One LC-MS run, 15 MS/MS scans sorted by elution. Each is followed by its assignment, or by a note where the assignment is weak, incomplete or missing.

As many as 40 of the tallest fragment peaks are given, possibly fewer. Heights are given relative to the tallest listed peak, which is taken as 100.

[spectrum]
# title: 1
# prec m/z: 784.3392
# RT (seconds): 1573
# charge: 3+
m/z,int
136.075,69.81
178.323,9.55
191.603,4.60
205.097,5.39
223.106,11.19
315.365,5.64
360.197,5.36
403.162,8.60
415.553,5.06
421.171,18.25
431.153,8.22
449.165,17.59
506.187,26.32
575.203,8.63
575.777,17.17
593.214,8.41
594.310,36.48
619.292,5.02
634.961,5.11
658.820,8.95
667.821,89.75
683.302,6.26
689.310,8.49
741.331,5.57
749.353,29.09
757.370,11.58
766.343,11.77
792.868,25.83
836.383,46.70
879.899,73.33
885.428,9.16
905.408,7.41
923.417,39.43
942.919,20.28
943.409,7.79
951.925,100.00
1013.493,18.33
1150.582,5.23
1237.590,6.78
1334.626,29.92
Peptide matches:
* [Gln->pyro-Glu]-QSSYGSSSSYPSHQQYPHGQR	confident, 99%
PTMs: cyclisation to pyroglutamate on the N-terminus
Share of listed intensity explained: 90%
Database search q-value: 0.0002
Precursor neutral mass: 2349.996 Da
Assignments: 360.197 y3 +GQR; 594.310 y5 +PH; 757.370 y6 +Y; 885.428 y7 +Q; 1013.493 y8 +Q; 575.777 y9 2+ +H; 1237.590 y10 +S; 619.292 y10 2+; 1334.626 y11 +P; 667.821 y11 2+; 749.353 y12 2+ +Y; 792.868 y13 2+ +S; 836.383 y14 2+ +S; 879.899 y15 2+ +S; 923.417 y16 2+ +S; 951.925 y17 2+ +G; 689.310 y18 3+ +Y; 449.165 b4; 506.187 b5 +G; 593.214 b6 +S; 658.820 y11-H2O 2+; 942.919 y17-H2O 2+; 943.409 y17-NH3 2+; 431.153 b4-H2O; 575.203 b6-H2O; 421.171 a4; 741.331 internal PSHQQY; 136.075 Y immonium

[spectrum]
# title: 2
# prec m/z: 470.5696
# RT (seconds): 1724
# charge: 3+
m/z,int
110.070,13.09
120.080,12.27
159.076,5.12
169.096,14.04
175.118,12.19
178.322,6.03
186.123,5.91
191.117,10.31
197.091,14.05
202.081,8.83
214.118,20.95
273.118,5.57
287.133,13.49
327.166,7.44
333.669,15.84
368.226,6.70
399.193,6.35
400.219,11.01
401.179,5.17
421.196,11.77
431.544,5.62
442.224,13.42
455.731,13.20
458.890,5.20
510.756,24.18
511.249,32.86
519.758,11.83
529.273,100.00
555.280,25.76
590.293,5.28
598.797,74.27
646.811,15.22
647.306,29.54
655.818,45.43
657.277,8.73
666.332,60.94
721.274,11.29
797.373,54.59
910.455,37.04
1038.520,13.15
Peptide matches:
* VNSAQLMHPQER	confident, 99%
PTMs: none
Share of listed intensity explained: 85%
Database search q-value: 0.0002
Precursor neutral mass: 1408.687 Da
Assignments: 175.118 y1 +R; 529.273 y4 +PQE; 666.332 y5 +H; 333.669 y5 2+; 797.373 y6 +M; 399.193 y6 2+; 910.455 y7 +L; 455.731 y7 2+; 1038.520 y8 +Q; 519.758 y8 2+; 555.280 y9 2+ +A; 598.797 y10 2+ +S; 655.818 y11 2+ +N; 214.118 b2 +VN; 287.133 y2-NH3; 510.756 y8-H2O 2+; 511.249 y8-NH3 2+; 646.811 y11-H2O 2+; 647.306 y11-NH3 2+; 197.091 b2-NH3; 186.123 a2; 159.076 internal SA; 202.081 internal NS; 273.118 internal NSA; 400.219 internal SAQL; 401.179 internal NSAQ; 110.070 H immonium

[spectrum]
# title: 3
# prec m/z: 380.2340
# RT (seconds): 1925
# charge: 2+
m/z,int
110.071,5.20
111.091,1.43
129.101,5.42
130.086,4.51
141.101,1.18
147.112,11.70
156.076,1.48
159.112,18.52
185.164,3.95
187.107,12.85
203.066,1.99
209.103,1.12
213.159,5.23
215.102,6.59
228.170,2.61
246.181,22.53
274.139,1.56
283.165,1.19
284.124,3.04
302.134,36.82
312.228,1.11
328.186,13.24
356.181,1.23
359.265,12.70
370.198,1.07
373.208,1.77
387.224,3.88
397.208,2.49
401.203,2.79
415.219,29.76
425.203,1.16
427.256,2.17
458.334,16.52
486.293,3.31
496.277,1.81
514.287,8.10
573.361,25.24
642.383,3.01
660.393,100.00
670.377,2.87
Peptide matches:
* VSDVLVK	confident, 99%
PTMs: none
Share of listed intensity explained: 94%
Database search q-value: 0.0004
Precursor neutral mass: 758.453 Da
Assignments: 147.112 y1 +K; 246.181 y2 +V; 359.265 y3 +L; 458.334 y4 +V; 573.361 y5 +D; 660.393 y6 +S; 187.107 b2 +VS; 302.134 b3 +D; 401.203 b4 +V; 514.287 b5 +L; 129.101 y1-H2O; 130.086 y1-NH3; 228.170 y2-H2O; 642.383 y6-H2O; 284.124 b3-H2O; 496.277 b5-H2O; 159.112 a2; 274.139 a3; 373.208 a4; 486.293 a5; 185.164 internal VL-CO; 203.066 internal SD; 213.159 internal VL; 215.102 internal DV; 312.228 internal VLV; 328.186 internal DVL; 415.219 internal SDVL; 427.256 internal DVLV

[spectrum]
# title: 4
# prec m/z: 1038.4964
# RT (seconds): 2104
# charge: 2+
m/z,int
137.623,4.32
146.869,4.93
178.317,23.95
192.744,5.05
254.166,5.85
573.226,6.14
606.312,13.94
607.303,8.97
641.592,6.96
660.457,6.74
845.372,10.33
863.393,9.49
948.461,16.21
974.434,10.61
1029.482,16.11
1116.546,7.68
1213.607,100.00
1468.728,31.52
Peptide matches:
* QFASSSPSAPPAGPSTPTSSSK	possible, 60%
Precursor neutral mass: 2074.978 Da
Assignments: 606.312 y6; 948.461 y10; 1116.546 y12 +PA; 1213.607 y13 +P; 607.303 y13 2+; 1468.728 y16 +PSA; 863.393 b9; 845.372 b9-H2O; 1029.482 parent-H2O 2+

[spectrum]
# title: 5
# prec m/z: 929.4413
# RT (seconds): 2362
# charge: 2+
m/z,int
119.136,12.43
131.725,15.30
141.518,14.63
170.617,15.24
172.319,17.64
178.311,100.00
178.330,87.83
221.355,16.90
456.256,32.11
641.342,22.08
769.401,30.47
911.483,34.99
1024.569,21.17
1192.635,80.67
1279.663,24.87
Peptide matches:
* ASMDSSSPALAAGAGGAPPSR	probable, 90%
PTMs: none
Share of listed intensity explained: 47%
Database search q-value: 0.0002
Protein's organism: Rhodotorula toruloides
Precursor neutral mass: 1856.868 Da
Assignments: 456.256 y4; 641.342 y7 +GGA; 769.401 y9 +GA; 911.483 y11 +AA; 1024.569 y12 +L; 1192.635 y14 +PA; 1279.663 y15 +S

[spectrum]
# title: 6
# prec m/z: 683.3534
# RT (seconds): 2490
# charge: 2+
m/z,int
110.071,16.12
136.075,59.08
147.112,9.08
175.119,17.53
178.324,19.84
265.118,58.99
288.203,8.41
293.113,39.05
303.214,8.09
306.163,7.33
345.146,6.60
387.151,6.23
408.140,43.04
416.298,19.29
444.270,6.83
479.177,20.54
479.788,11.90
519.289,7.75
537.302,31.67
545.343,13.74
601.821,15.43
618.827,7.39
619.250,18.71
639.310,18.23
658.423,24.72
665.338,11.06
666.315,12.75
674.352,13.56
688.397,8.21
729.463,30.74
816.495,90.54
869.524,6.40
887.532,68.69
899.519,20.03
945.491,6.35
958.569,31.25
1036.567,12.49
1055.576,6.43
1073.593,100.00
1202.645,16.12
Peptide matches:
* YEDAASALEIRK	confident, 99%
PTMs: none
Share of listed intensity explained: 79%
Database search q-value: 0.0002
Precursor neutral mass: 1364.692 Da
Assignments: 147.112 y1 +K; 303.214 y2 +R; 416.298 y3 +I; 545.343 y4 +E; 658.423 y5 +L; 729.463 y6 +A; 816.495 y7 +S; 887.532 y8 +A; 444.270 y8 2+; 958.569 y9 +A; 479.788 y9 2+; 1073.593 y10 +D; 537.302 y10 2+; 1202.645 y11 +E; 601.821 y11 2+; 293.113 b2 +YE; 408.140 b3 +D; 479.177 b4 +A; 869.524 y8-H2O; 1055.576 y10-H2O; 265.118 a2; 674.352 parent-H2O 2+; 387.151 internal EDAA; 136.075 Y immonium

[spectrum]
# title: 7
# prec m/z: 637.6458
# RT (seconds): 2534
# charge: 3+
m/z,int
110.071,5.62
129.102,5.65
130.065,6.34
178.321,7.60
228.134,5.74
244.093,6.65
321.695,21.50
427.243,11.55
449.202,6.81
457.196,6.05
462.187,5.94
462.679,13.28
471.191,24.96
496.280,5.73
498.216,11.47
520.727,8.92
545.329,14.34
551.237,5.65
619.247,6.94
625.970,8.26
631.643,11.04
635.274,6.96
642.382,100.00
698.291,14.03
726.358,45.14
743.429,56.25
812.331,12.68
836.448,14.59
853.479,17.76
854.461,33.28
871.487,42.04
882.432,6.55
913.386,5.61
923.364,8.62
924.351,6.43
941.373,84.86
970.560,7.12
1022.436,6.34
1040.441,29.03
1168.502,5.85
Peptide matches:
* GTHSWENEVQTPPTVTK	probable, 90%
PTMs: none
Share of listed intensity explained: 83%
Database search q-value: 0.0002
Protein's organism: Rhodotorula toruloides
Precursor neutral mass: 1909.916 Da
Assignments: 545.329 y5; 642.382 y6 +P; 321.695 y6 2+; 743.429 y7 +T; 871.487 y8 +Q; 970.560 y9 +V; 698.291 b6; 812.331 b7 +N; 941.373 b8 +E; 471.191 b8 2+; 1040.441 b9 +V; 520.727 b9 2+; 1168.502 b10 +Q; 635.274 b11 2+ +T; 129.102 y1-H2O; 853.479 y8-H2O; 854.461 y8-NH3; 427.243 y8-H2O 2+; 551.237 b5-H2O; 923.364 b8-H2O; 924.351 b8-NH3; 462.187 b8-H2O 2+; 462.679 b8-NH3 2+; 1022.436 b9-H2O; 913.386 a8; 631.643 parent-H2O 3+; 228.134 internal VQ; 244.093 internal EN; 496.280 internal PPTVT; 110.071 H immonium

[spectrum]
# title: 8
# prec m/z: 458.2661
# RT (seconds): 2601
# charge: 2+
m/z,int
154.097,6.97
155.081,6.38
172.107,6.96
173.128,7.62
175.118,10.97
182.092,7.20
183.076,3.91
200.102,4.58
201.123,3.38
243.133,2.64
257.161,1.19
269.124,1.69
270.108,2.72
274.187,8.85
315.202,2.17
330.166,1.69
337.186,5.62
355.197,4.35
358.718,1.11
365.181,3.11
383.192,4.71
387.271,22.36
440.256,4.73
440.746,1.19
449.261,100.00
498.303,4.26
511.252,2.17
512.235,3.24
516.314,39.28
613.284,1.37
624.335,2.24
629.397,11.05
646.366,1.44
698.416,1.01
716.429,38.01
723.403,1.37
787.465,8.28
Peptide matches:
* QASLELVR	confident, 99%
PTMs: none
Share of listed intensity explained: 90%
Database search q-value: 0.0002
Precursor neutral mass: 914.518 Da
Assignments: 175.118 y1 +R; 274.187 y2 +V; 387.271 y3 +L; 516.314 y4 +E; 629.397 y5 +L; 315.202 y5 2+; 716.429 y6 +S; 358.718 y6 2+; 787.465 y7 +A; 200.102 b2 +QA; 257.161 y2-NH3; 498.303 y4-H2O; 698.416 y6-H2O; 182.092 b2-H2O; 183.076 b2-NH3; 269.124 b3-H2O; 270.108 b3-NH3; 383.192 b4-NH3; 511.252 b5-H2O; 512.235 b5-NH3; 624.335 b6-H2O; 723.403 b7-H2O; 172.107 a2; 449.261 parent-H2O 2+; 173.128 internal SL-CO; 201.123 internal SL; 243.133 internal LE; 330.166 internal SLE

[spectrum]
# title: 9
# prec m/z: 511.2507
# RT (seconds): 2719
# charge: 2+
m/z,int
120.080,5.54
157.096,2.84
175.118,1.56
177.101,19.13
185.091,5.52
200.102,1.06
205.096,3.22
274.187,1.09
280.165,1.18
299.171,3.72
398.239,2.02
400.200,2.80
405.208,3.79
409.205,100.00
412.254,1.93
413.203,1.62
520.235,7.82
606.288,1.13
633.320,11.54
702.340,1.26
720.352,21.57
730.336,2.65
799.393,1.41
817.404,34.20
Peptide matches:
* GFPSIDTER	confident, 99%
PTMs: none
Share of listed intensity explained: 94%
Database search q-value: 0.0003
Precursor neutral mass: 1020.487 Da
Assignments: 175.118 y1 +R; 405.208 y3 +TE; 520.235 y4 +D; 633.320 y5 +I; 720.352 y6 +S; 817.404 y7 +P; 409.205 y7 2+; 205.096 b2 +GF; 702.340 y6-H2O; 799.393 y7-H2O; 400.200 y7-H2O 2+; 177.101 a2; 157.096 internal PS-CO; 185.091 internal PS; 413.203 internal PSID; 120.080 F immonium

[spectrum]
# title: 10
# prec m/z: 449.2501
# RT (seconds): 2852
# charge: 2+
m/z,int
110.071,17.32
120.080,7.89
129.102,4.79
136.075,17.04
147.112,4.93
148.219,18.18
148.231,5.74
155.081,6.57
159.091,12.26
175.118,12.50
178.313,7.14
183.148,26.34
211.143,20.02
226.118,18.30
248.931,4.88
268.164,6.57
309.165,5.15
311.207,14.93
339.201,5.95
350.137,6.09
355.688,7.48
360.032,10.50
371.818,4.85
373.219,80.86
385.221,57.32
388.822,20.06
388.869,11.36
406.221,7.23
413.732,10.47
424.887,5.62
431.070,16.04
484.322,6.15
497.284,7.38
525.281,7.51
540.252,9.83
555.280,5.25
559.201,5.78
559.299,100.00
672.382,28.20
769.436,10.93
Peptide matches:
* AGPLWPTR	confident, 99%
PTMs: none
Share of listed intensity explained: 67%
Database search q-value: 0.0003
Precursor neutral mass: 896.486 Da
Assignments: 175.118 y1 +R; 373.219 y3 +PT; 559.299 y4 +W; 672.382 y5 +L; 769.436 y6 +P; 385.221 y6 2+; 413.732 y7 2+ +G; 226.118 b3 +AGP; 339.201 b4 +L; 525.281 b5 +W; 311.207 a4; 497.284 a5; 155.081 internal GP; 183.148 internal PL-CO; 211.143 internal PL; 268.164 internal GPL; 159.091 W immonium

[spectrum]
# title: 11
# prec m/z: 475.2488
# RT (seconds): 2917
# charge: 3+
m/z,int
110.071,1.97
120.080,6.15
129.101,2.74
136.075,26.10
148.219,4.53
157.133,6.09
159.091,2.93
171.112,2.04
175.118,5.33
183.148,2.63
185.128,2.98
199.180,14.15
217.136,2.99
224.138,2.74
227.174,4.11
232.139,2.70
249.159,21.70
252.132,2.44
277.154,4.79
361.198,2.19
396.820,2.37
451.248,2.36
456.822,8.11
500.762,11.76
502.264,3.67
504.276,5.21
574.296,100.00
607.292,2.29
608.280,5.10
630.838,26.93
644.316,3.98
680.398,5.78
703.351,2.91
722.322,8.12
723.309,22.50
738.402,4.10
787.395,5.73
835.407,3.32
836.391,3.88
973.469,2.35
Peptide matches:
* YLFGRPADSLER	confident, 99%
PTMs: none
Share of listed intensity explained: 61%
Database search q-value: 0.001
Precursor neutral mass: 1422.725 Da
Assignments: 175.118 y1 +R; 504.276 y4 +SLE; 787.395 y7 +PAD; 500.762 y9 2+ +GR; 574.296 y10 2+ +F; 630.838 y11 2+ +L; 277.154 b2 +YL; 249.159 a2; 361.198 internal FGR; 120.080 F immonium; 136.075 Y immonium

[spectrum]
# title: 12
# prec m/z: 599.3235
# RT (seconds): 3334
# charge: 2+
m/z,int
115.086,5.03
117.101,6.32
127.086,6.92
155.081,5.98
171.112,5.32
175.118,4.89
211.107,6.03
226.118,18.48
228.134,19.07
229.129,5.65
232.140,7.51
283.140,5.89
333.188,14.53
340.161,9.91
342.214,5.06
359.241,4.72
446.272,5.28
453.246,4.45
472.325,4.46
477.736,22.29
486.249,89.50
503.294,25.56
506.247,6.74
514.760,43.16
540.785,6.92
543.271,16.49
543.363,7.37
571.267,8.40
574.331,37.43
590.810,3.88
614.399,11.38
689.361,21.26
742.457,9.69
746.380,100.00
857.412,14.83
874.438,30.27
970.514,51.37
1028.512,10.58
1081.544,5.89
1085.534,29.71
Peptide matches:
* VQC[Nethylmaleimide]QAALALR	confident, 99%
PTMs: N-ethylmaleimide on C3
Share of listed intensity explained: 19%
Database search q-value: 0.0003
Precursor neutral mass: 1196.632 Da
Assignments: 175.118 y1 +R; 359.241 y3 +AL; 472.325 y4 +L; 543.363 y5 +A; 614.399 y6 +A; 742.457 y7 +Q; 970.514 y8 +C[Nethylmaleimide]; 228.134 b2 +VQ; 342.214 y3-NH3; 1081.544 y9-NH3; 211.107 b2-NH3; 590.810 parent-NH3 2+

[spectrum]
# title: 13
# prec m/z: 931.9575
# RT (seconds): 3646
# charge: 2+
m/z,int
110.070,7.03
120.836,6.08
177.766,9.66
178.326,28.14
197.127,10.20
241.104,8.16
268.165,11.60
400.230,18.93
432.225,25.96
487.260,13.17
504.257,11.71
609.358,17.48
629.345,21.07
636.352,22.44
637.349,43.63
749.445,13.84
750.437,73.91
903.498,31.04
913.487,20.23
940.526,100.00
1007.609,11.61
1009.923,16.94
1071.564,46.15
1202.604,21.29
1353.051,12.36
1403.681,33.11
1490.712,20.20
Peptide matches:
* SATLSSNMMPTIAASPQR	probable, 90%
PTMs: none
Share of listed intensity explained: 39%
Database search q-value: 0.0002
Precursor neutral mass: 1861.900 Da
Assignments: 400.230 y3 +PQR; 487.260 y4 +S; 940.526 y9; 1071.564 y10 +M; 1202.604 y11 +M; 1403.681 y13 +SN; 1490.712 y14 +S

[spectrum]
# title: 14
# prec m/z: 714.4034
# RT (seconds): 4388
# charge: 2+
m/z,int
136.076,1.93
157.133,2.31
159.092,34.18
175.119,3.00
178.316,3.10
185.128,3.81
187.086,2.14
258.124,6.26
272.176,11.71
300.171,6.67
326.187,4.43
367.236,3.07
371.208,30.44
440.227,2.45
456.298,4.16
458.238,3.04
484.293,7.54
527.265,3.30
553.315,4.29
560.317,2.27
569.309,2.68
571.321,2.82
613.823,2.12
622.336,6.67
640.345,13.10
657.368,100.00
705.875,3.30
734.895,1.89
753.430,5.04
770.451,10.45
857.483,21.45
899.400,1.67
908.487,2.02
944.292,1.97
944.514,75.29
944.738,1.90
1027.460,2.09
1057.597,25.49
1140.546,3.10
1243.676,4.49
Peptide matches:
* IAWISSIPGSQIR	confident, 99%
PTMs: none
Share of listed intensity explained: 90%
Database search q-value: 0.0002
Precursor neutral mass: 1426.792 Da
Assignments: 175.119 y1 +R; 560.317 y5; 657.368 y6 +P; 770.451 y7 +I; 857.483 y8 +S; 944.514 y9 +S; 1057.597 y10 +I; 1243.676 y11 +W; 622.336 y11 2+; 185.128 b2 +IA; 371.208 b3 +W; 484.293 b4 +I; 571.321 b5 +S; 613.823 y11-NH3 2+; 553.315 b5-H2O; 640.345 b6-H2O; 753.430 b7-H2O; 157.133 a2; 456.298 a4; 258.124 internal AW; 272.176 internal WI-CO; 300.171 internal WI; 458.238 internal AWIS; 159.092 W immonium

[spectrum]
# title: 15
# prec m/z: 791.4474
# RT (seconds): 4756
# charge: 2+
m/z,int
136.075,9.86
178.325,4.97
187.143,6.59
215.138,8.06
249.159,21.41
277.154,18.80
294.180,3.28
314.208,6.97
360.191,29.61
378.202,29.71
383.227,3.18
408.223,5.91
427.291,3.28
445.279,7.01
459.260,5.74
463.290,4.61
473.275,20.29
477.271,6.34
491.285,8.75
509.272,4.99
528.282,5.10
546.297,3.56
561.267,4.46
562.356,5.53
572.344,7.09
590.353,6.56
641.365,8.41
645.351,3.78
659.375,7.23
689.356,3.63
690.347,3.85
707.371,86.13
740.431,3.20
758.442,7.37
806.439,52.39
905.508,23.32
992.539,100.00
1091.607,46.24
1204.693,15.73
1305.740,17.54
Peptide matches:
* LYTLVSVVPTTNFK	confident, 99%
PTMs: none
Share of listed intensity explained: 93%
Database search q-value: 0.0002
Precursor neutral mass: 1580.880 Da
Assignments: 294.180 y2 +FK; 408.223 y3 +N; 509.272 y4 +T; 707.371 y6 +PT; 806.439 y7 +V; 905.508 y8 +V; 992.539 y9 +S; 1091.607 y10 +V; 1204.693 y11 +L; 1305.740 y12 +T; 277.154 b2 +LY; 378.202 b3 +T; 491.285 b4 +L; 590.353 b5 +V; 689.356 y6-H2O; 690.347 y6-NH3; 360.191 b3-H2O; 473.275 b4-H2O; 572.344 b5-H2O; 659.375 b6-H2O; 758.442 b7-H2O; 249.159 a2; 463.290 a4; 562.356 a5; 187.143 internal TL-CO; 215.138 internal TL; 314.208 internal TLV; 383.227 internal SVVP; 477.271 internal YTLV; 561.267 internal PTTNF; 136.075 Y immonium

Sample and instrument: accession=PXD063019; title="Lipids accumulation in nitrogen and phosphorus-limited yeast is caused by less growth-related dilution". The study covers Yarrowia lipolytica and Rhodotorula toruloides. Sample conditions: strain: IFO0880; material: cells; method: label-free data-dependent acquisition, Orbitrap Fusion Lumos. Peptides were generated by digestion with trypsin. Which fragmentation method? HCD.